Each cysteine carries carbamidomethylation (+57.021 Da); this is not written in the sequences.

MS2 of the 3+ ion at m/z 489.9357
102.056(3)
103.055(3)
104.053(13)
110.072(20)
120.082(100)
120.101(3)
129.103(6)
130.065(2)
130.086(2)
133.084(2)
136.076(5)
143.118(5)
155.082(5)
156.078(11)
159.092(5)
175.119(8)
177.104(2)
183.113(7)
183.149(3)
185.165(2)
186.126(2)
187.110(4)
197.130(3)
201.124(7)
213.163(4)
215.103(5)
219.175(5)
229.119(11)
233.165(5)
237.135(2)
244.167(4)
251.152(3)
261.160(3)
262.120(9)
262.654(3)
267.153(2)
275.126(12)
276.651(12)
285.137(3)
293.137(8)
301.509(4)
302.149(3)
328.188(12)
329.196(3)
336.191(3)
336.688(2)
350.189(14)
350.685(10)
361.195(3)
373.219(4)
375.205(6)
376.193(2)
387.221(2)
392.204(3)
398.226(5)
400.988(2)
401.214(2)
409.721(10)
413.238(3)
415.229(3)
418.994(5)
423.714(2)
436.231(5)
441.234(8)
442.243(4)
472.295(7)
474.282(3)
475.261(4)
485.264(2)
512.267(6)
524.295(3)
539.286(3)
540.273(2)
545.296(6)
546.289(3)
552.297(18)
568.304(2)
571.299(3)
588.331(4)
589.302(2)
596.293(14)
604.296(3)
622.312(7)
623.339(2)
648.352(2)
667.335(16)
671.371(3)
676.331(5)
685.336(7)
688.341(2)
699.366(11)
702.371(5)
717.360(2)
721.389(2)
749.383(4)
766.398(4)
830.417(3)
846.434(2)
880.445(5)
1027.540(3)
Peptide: LDVLFNVAGFVHH
Confidence: firm
Monoisotopic mass: 1466.7670 Da | Error: +12.4 ppm | Explained intensity: 39% | Backbone bonds with an ion: 9 of 12 | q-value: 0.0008 | From protein: Dehydrogenase/reductase SDR family member 6 (BDH2, Q9BUT1)
Fragment annotation: 110.07 (Imm-H), 120.08 (Imm-F), 156.08 (y1), 201.12 (a2), 229.12 (b2), 275.13 (y2-H2O), 293.14 (y2), 328.19 (b3), 375.21 (LFN internal), 392.20 (y3), 588.33 (b5), 596.29 (y5), 648.35 (b12-NH3²⁺), 667.34 (y6), 766.40 (y7), 880.45 (y8)

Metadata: Species: Homo sapiens. Recorded for this sample: material: kidney biopsy, formalin-fixed paraffin-embedded; clinical group: focal segmental glomerulosclerosis (children). Proteins were digested with trypsin. Precursors were fragmented using HCD; instrument: Q Exactive HF.